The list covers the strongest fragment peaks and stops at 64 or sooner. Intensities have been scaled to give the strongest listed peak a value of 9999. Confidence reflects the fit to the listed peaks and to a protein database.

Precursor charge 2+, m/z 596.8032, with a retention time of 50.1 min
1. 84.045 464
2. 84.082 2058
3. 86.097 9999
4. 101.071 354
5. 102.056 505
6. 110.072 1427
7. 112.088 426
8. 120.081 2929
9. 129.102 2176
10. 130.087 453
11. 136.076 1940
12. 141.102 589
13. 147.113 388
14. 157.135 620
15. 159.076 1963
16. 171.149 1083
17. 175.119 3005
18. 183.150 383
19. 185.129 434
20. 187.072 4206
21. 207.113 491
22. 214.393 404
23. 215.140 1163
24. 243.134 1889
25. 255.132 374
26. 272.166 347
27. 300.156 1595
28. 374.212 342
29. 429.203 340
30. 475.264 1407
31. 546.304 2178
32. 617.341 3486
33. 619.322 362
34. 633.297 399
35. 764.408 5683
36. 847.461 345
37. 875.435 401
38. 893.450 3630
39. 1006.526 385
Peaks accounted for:
m/z 175.119: y1 +R
m/z 374.212: y3 +AQ
m/z 475.264: y4 +T
m/z 546.304: y5 +A
m/z 617.341: y6 +A
m/z 764.408: y7 +F
m/z 893.450: y8 +E
m/z 1006.526: y9 +L
m/z 187.072: b2 +DA
m/z 300.156: b3 +L
m/z 429.203: b4 +E
m/z 875.435: y8-H2O
m/z 159.076: a2
m/z 157.135: internal-AL-CO
m/z 185.129: internal-AL
m/z 215.140: internal-LE-CO
m/z 243.134: internal-LE
m/z 84.045: immonium E-H2O
m/z 86.097: immonium L/I
m/z 101.071: immonium Q
m/z 102.056: immonium E
m/z 112.088: immonium R-NH3
m/z 120.081: immonium F
Call: DALEFAATAQR
Match confidence: 0.99
PTMs: none
Calculated mass: 1191.5884 Da
Matched intensity: 78%
Cleavages seen: 8 of 10
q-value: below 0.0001

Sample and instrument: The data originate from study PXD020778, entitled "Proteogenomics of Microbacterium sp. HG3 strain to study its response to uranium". Sample source (organism): Microbacterium sp. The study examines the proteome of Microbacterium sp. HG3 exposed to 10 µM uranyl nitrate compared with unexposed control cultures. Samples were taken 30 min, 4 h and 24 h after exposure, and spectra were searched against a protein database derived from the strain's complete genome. The sample: strain: HG3. The proteins had been digested by trypsin. Mass spectrometer: Q Exactive HF.